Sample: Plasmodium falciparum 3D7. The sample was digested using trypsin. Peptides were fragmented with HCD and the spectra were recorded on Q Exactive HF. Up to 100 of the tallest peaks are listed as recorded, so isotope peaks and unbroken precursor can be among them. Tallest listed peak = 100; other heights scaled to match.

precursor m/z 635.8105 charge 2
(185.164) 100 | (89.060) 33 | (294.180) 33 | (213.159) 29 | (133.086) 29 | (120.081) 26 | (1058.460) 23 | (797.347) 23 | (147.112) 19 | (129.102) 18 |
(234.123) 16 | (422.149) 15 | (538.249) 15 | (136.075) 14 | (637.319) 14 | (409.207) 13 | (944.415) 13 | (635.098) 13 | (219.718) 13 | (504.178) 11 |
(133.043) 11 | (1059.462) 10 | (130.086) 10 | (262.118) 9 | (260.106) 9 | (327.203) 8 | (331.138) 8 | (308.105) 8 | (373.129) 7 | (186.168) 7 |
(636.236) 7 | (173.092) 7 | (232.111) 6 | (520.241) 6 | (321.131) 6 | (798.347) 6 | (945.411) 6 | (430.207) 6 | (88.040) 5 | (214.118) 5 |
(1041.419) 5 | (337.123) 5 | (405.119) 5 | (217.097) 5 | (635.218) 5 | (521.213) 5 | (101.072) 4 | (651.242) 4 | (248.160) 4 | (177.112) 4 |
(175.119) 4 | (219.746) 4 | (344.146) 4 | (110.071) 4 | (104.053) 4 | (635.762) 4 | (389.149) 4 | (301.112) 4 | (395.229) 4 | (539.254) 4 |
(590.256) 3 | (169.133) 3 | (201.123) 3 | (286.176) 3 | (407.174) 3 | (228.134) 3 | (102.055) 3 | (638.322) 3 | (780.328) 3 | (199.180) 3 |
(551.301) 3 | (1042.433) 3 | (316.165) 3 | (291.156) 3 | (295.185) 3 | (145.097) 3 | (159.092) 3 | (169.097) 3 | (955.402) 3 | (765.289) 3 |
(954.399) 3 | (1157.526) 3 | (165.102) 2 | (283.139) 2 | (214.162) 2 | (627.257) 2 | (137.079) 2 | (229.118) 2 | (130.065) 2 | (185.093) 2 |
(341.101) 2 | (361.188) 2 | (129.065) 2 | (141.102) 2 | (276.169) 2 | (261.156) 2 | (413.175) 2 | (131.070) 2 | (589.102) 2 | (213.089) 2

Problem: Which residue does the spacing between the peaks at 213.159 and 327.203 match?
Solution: The gap is 114.044, which matches asparagine (N), residue mass 114.043.

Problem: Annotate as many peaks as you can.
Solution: 147.11 [y1 +K], 294.18 [y2 +F], 409.21 [y3 +D], 538.25 [y4 +E], 797.35 [y6 +C(+57.02)V], 944.42 [y7 +F], 1058.46 [y8 +N], 1157.53 [y9 +V], 213.16 [b2 +LV], 327.20 [b3 +N], 129.10 [y1-H2O], 130.09 [y1-NH3], 276.17 [y2-H2O], 520.24 [y4-H2O], 780.33 [y6-NH3], 185.16 [a2], 201.12 [internal VE-CO], 214.12 [internal VN], 229.12 [internal VE], 232.11 [internal C(+57.02)V-CO], 234.12 [internal NF-CO], 260.11 [internal C(+57.02)V], 262.12 [internal NF], 308.11 [internal FC(+57.02)], 344.15 [internal VED], 361.19 [internal VNF], 389.15 [internal C(+57.02)VE], 407.17 [internal FC(+57.02)V], 422.15 [internal NFC(+57.02)], 504.18 [internal C(+57.02)VED], 521.21 [internal VNFC(+57.02)], 88.04 [imm D], 102.06 [imm E], 120.08 [imm F], 133.04 [imm C(cam)], 186.17 [a2 iso1], 214.16 [b2 iso1], 295.19 [y2 iso1], 539.25 [y4 iso1], 798.35 [y6 iso1], 945.41 [y7 iso1], 1059.46 [y8 iso1]

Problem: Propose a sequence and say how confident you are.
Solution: LVNFC(+57.02)VEDFK (prob. 99%)

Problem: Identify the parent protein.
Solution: Heat shock 70 kDa protein (P11144), residues 249 to 258.

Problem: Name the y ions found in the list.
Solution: y1, y2, y3, y4, y6, y7, y8 and y9.